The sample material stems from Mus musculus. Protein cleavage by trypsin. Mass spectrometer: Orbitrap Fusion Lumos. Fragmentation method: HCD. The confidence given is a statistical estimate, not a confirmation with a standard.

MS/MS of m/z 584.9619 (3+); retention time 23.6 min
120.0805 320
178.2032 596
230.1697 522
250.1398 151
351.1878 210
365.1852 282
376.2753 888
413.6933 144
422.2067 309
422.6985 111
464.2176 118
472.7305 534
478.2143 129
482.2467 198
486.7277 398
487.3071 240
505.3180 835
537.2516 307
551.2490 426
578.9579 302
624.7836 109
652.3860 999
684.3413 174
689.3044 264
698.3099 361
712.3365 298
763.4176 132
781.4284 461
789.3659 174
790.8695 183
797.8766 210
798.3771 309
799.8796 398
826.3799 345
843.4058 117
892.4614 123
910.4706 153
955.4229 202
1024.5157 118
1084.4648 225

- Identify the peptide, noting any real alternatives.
  RRGETENEEFEK[+229.1629] - confident, 99%

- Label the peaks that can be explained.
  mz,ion
120.0805,Imm-F
230.1697,tag ion
250.1398,b4^2
365.1852,b6^2
376.2753,y1
413.6933,b7-17^2
422.2067,b7^2
478.2143,b8-17^2
482.2467,b4-17
486.7277,b8^2
487.3071,y2-18
505.3180,y2
551.2490,b9^2
578.9579,precursor-18^3
624.7836,b10^2
652.3860,y3
689.3044,b11^2
712.3365,b6-17
763.4176,y4-18
781.4284,y4
826.3799,b7-17
843.4058,b7
892.4614,y5-18
910.4706,y5
955.4229,b8-17
1024.5157,y6
1084.4648,b9-17

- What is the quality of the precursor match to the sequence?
  The deviation from the calculated m/z of 584.9620 is -0.1 ppm.

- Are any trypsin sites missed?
  2 skipped, after R1 and R2.

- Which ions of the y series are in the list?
  y1, y2, y3, y4, y5 and y6.